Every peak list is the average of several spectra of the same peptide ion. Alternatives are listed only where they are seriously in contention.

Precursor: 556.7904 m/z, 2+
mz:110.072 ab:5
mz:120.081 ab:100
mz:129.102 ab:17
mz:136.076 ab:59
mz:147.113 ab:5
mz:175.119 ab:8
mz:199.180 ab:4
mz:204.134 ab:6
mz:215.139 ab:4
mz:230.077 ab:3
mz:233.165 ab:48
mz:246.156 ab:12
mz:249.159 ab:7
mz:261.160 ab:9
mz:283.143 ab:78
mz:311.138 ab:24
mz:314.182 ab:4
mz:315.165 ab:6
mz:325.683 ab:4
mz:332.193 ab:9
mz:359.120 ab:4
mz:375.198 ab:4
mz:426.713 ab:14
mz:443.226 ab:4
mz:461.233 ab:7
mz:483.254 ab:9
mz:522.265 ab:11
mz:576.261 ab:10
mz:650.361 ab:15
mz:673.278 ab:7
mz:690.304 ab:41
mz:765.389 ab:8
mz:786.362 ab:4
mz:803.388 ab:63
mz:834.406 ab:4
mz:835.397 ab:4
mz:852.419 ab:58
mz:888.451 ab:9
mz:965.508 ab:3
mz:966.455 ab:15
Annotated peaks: 175.119 y1; 246.156 y2; 375.198 y3; 522.265 y4; 650.361 y5; 325.683 y5^2+; 765.389 y6; 852.419 y7; 426.713 y7^2+; 965.508 y8; 483.254 y8^2+; 261.160 b2; 834.406 y7-H2O; 835.397 y7-NH3; 233.165 a2; 120.081 immonium F
Shortlist:
  FISDKFEAR (prob. 99%)
Formula: C51H77N13O15 | Calculated mass: 1111.5662 Da | Intensity explained: 44% | Cleavages seen: 8 of 8 | Order not fixed by the main ion series: none

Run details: Sample: Escherichia coli. Ions fragmented via HCD.